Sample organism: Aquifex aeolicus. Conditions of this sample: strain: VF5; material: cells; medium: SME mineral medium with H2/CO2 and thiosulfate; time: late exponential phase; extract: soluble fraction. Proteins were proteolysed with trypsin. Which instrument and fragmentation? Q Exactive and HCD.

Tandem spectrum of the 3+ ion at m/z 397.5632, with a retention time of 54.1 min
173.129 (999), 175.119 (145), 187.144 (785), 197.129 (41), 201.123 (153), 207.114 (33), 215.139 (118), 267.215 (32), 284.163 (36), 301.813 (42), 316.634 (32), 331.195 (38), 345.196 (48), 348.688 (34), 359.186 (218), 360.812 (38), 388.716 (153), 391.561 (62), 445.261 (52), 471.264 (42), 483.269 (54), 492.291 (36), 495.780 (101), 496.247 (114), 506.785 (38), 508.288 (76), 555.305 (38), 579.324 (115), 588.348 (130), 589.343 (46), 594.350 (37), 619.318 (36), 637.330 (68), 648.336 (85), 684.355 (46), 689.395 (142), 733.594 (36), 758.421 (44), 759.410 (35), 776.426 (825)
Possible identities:
  SLTISTGLRDK, 99%
Elemental formula: C50H91N15O18; Error: +0.9 ppm; Protein's organism: Aquifex aeolicus; Precursor neutral mass: 1189.668 Da
Annotated peaks:
- 173.129: a(2)
- 187.144: internal-LT-CO
- 197.129: internal-LT-H2O
- 201.123: b(2)
- 215.139: internal-LT
- 284.163: b(3)-H2O
- 345.196: y(6)²⁺
- 388.716: y(7)²⁺
- 391.561: precursor-H2O³⁺
- 445.261: y(8)²⁺
- 495.780: y(9)²⁺
- 588.348: y(5)
- 689.395: y(6)
- 758.421: y(7)-H2O
- 759.410: y(7)-NH3
- 776.426: y(7)